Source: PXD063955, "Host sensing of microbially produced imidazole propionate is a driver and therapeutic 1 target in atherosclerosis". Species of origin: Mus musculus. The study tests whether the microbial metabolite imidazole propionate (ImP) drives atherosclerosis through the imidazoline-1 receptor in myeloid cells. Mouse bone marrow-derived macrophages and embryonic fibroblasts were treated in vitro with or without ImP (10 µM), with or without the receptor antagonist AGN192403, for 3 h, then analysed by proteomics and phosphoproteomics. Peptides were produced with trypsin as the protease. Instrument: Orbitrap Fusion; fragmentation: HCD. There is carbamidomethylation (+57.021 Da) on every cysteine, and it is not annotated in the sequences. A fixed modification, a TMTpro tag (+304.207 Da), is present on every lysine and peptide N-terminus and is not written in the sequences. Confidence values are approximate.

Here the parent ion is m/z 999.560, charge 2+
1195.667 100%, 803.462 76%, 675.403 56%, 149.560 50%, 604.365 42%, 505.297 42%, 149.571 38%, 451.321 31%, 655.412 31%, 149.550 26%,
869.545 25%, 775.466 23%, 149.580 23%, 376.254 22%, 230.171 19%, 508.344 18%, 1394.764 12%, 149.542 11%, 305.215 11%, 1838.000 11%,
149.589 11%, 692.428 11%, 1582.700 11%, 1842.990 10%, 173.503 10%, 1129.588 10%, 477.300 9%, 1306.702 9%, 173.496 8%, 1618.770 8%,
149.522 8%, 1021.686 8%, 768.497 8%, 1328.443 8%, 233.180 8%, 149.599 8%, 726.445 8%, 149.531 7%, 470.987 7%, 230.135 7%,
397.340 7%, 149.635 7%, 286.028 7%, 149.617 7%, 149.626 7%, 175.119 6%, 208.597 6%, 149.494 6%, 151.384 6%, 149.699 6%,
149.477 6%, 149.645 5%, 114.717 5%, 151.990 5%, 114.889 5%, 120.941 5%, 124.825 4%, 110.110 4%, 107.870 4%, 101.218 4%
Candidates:
#1 AQ[Deamidated]VAQPGGDTIFGK	firm, 99%
Source protein: Adenosine 5'-monophosphoramidase HINT1 (Hint1, P70349) | Residues whose order the peaks leave open: P6-D9
What each peak is:
* 305.22 = cleaved tag
* 376.25 = b_1
* 451.32 = y_1
* 477.30 = a_2
* 505.30 = b_2
* 508.34 = y_2
* 604.37 = b_3
* 655.41 = y_3
* 675.40 = b_4
* 768.50 = y_4
* 775.47 = a_5
* 803.46 = b_5
* 869.55 = y_5
* 1129.59 = b_9
* 1195.67 = y_9
* 1306.70 = y_10-NH3
* 1394.76 = y_11